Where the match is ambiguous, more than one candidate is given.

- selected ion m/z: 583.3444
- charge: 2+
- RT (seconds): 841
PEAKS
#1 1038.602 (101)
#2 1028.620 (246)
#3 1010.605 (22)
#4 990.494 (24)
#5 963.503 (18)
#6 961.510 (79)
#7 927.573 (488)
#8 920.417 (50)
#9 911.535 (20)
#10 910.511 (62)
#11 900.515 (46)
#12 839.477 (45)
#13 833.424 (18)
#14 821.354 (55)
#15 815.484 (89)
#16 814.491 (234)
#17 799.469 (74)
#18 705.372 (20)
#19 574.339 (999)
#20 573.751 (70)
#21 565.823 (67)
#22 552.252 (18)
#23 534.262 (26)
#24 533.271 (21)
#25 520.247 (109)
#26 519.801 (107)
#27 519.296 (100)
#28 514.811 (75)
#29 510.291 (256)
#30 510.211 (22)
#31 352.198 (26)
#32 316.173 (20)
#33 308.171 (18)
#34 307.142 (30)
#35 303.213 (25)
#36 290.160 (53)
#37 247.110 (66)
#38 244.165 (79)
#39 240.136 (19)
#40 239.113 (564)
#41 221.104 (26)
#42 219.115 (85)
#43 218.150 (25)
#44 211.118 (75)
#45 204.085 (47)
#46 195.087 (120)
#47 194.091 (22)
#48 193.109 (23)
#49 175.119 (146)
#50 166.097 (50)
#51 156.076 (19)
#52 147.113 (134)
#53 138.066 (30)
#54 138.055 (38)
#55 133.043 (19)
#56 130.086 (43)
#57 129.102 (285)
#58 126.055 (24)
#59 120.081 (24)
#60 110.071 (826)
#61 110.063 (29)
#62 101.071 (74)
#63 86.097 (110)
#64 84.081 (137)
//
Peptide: HTLGNQVIRK
Estimated probability: 0.99
Precursor mass error: +1.3 ppm
Matched intensity: 68%
Backbone bonds with an ion: 5 of 9
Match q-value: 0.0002
Measured neutral mass: 1164.674 Da
Assigned peaks:
84.081,imm(K-17)
86.097,imm(L/I)
101.071,imm(Q)
110.071,imm(H)
129.102,y1-18
130.086,y1-17
147.113,y1
211.118,a2
221.104,b2-18
239.113,b2
303.213,y2
352.198,b3
510.291,b9^2
514.811,y9^2
574.339,precursor-18^2
814.491,y7
927.573,y8
1010.605,y9-18
1028.620,y9

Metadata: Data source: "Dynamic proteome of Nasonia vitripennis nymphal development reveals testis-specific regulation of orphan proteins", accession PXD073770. Biological source: Nasonia vitripennis. Enzyme: trypsin. The instrument used was Q Exactive HF.